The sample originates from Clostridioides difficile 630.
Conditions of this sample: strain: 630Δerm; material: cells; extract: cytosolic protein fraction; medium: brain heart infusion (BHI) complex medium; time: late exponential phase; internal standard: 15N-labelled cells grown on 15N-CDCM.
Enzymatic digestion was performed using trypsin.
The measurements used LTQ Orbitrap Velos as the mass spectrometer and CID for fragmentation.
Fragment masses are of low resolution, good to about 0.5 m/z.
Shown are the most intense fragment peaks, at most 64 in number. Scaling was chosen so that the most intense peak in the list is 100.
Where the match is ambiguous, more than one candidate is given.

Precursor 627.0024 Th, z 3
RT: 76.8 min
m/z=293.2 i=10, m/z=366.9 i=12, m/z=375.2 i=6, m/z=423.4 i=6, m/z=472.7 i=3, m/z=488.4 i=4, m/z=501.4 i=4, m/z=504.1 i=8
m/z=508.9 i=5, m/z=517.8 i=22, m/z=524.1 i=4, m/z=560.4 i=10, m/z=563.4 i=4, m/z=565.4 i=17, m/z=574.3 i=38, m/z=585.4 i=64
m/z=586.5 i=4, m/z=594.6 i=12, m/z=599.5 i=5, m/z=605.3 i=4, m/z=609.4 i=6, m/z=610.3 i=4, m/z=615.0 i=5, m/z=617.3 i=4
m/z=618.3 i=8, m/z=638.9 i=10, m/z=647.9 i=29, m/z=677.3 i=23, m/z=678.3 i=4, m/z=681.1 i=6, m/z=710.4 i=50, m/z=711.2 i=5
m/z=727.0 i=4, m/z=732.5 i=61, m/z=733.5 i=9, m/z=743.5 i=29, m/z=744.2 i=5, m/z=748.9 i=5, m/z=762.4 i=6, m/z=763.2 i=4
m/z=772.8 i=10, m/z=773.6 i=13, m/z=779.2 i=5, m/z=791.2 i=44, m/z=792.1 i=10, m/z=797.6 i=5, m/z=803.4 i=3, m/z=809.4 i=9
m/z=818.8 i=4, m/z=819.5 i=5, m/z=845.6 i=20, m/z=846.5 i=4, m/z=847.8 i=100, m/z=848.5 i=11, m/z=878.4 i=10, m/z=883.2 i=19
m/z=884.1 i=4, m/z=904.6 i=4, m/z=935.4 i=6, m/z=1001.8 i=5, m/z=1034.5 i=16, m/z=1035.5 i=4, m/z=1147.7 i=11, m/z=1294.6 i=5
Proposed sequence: DKFGDDTVGVIFPILSR
Estimated confidence: very high
Elemental formula: C86H135N21O26 | Theoretical neutral mass: 1877.9887 Da | Mass error: -1.8 ppm | Intensity explained: 47% | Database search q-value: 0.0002 | Source protein: Coenzyme F420:L-glutamate ligase-like domain-containing protein (CD630_19530, Q187R2) | Protein positions: 74-90 | Taxon: Clostridioides difficile | Neutral mass: 1877.985 Da | Residues whose order the peaks leave open: D1-D5, D6-T7, L15-R17
Peak annotations: y5^2+ 293.2 | y6^2+ 366.9 | y3 375.2 | y7^2+ 423.4 | y4 488.4 | y9^2+ 501.4 | b10^2+ 517.8 | b5 563.4 | b11-H2O^2+ 565.4 | b11^2+ 574.3 | y5 585.4 | y5 13C 586.5 | b12-H2O^2+ 638.9 | b12^2+ 647.9 | y6 732.5 | y6 13C 733.5 | b7 779.2 | b15^2+ or y15-H2O^2+ 809.4 | y7 845.6 | y7 13C 846.5 | b8 878.4 | b9 935.4 | y9 1001.8 | b10 1034.5 | b10 13C 1035.5 | b11 1147.7 | b12 1294.6